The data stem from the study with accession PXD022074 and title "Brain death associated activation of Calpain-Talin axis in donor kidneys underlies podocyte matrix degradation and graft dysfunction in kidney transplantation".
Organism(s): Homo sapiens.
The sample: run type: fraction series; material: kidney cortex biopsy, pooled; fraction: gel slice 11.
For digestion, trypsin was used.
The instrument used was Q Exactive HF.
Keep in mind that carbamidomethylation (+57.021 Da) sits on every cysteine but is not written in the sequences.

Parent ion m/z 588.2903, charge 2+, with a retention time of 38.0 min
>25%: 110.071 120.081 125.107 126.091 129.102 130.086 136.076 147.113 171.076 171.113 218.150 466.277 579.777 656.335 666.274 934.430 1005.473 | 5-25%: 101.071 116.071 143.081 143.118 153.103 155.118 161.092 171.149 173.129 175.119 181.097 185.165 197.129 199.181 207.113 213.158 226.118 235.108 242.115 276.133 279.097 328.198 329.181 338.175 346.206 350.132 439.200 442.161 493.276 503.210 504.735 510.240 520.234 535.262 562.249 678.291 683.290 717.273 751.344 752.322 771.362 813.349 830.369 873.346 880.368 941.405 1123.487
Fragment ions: y1 +K = 147.113 | y2 +A = 218.150 | y3 +Q = 346.206 | y4 +F = 493.276 | y5 +Y = 656.335 | y6 +D = 771.362 | y7 +Y = 934.430 | y8 +A = 1005.473 | b1 +[Acetyl]-K = 171.113 | b4 +AYD = 520.234 | b6 +YF = 830.369 | y1-H2O = 129.102 | y1-NH3 = 130.086 | y3-H2O = 328.198 | y3-NH3 = 329.181 | b4-NH3 = 503.210 | b5-NH3 = 666.274 | b6-NH3 = 813.349 | b7-NH3 = 941.405 | a1 = 143.118 | precursor-NH3^2 = 579.777 | int(AY-CO) = 207.113 | int(AY) = 235.108 | int(FQ) = 276.133 | int(YD) = 279.097 | int(AYD) = 350.132 | int(YFQ) = 439.200 | int(YDY) = 442.161 | immonium Q = 101.071 | immonium F = 120.081 | immonium Y = 136.076
Possible sequences:
* [Acetyl]-KAYDYFQAK (prob. 90%)
Monoisotopic mass: 1174.5659 Da
Precursor error: +0.1 ppm
Matched intensity: 63%
Bonds covered: 8 of 8
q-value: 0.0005
Measured neutral mass: 1174.566 Da
Order not shown by the fragments: none